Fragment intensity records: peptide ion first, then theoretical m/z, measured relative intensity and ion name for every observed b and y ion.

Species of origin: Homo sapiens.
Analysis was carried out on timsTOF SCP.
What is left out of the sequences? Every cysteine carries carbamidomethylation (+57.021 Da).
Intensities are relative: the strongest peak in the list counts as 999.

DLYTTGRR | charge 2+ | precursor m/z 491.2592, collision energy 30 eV
	388.242 : 803 <y3>
	392.182 : 411 <b3>
	493.229 : 59 <b4>
	590.337 : 999 <y5>
	651.298 : 836 <b6>
	753.400 : 594 <y6>
	807.400 : 392 <b7>

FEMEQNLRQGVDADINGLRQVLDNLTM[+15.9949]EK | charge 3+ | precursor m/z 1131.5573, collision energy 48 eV
	276.155 : 999 <y2>
	423.191 : 684 <y3>
	524.238 : 662 <y4>
	751.365 : 423 <y6>
	779.303 : 369 <b6>
	1048.488 : 98 <b8>

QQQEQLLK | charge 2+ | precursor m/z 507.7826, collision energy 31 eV
	257.124 : 571 <b2>
	260.197 : 650 <y2>
	373.281 : 151 <y3>
	385.183 : 547 <b3>
	501.340 : 919 <y4>
	514.226 : 777 <b4>
	630.382 : 587 <y5>
	642.284 : 317 <b5>
	755.368 : 634 <b6>
	758.441 : 999 <y6>
	886.499 : 452 <y7>

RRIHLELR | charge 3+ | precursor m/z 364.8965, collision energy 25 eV
	288.203 : 435 <y2>
	334.198 : 798 <y5(2+)>
	403.243 : 486 <b6(2+)>
	417.246 : 463 <y3>
	468.791 : 999 <y7(2+)>
	530.330 : 982 <y4>
	563.352 : 558 <b4>
	667.389 : 374 <y5>
	780.473 : 486 <y6>